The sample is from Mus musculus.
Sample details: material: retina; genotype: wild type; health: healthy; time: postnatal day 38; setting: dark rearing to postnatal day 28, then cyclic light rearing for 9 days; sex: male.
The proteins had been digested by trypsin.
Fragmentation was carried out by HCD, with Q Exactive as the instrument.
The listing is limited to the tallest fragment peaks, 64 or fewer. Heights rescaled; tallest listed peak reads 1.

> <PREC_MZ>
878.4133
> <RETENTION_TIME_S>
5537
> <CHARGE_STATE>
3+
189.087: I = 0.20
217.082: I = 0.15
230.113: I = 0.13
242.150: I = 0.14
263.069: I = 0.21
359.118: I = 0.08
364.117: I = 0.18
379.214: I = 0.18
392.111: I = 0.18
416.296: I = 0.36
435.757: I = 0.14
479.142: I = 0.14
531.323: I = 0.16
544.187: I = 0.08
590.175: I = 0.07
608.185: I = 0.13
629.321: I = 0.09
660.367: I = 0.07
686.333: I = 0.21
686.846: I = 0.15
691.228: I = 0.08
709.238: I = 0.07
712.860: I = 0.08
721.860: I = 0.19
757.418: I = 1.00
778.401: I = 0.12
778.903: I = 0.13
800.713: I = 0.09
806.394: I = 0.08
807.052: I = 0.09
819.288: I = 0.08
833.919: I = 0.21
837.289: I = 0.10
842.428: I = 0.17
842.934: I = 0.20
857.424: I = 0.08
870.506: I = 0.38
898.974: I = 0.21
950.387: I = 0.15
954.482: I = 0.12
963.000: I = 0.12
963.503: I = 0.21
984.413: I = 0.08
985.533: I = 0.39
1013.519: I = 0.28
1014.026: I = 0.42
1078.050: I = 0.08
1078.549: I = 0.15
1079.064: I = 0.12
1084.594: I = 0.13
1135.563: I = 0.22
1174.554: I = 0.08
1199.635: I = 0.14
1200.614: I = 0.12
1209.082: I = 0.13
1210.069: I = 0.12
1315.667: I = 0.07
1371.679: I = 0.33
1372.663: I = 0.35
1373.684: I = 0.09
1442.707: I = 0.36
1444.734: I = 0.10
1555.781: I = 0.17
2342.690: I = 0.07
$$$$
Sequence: SEM[+15.9949]DETQIQLAGDDVDLPEDLRK, very high, 99%
Mods: oxidation on M3
Molecular formula: C108H177N29O45S
Monoisotopic mass: 2632.2174 Da
Mass error: +0.3 ppm
Matched intensity: 84%
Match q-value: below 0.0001
Protein's organism: Mus musculus
Observed mass: 2632.218 Da
Residues the ladder does not order: S1-E2, G12-D13, L21-K23
Assigned peaks: 416.30 is y3, 531.32 is y4, 660.37 is y5, 757.42 is y6, 379.21 is y6(2+), 870.51 is y7, 435.76 is y7(2+), 985.53 is y8, 1084.59 is y9, 1199.64 is y10, 1371.68 is y12, 686.33 is y12(2+), 1442.71 is y13, 721.86 is y13(2+), 1555.78 is y14, 778.40 is y14(2+), 842.43 is y15(2+), 898.97 is y16(2+), 963.00 is y17(2+), 1013.52 is y18(2+), 1078.05 is y19(2+), 1135.56 is y20(2+), 1209.08 is y21(2+), 217.08 is b2, 364.12 is b3, 479.14 is b4, 608.19 is b5, 709.24 is b6, 837.29 is b7, 950.39 is b8, 712.86 is y13-H2O(2+), 833.92 is y15-NH3(2+), 954.48 is y17-NH3(2+), 544.19 is b5-CH4SO, 590.18 is b5-H2O, 691.23 is b6-H2O, 819.29 is b7-H2O, 189.09 is a2, 230.11 is internal TQ, 242.15 is internal QI, 263.07 is internal M[+15.9949]D, 359.12 is internal AGDD, 392.11 is internal EM[+15.9949]D, 778.90 is y14(2+) M+1, 842.93 is y15(2+) M+1, 963.50 is y17(2+) M+1, 1014.03 is y18(2+) M+1, 1078.55 is y19(2+) M+1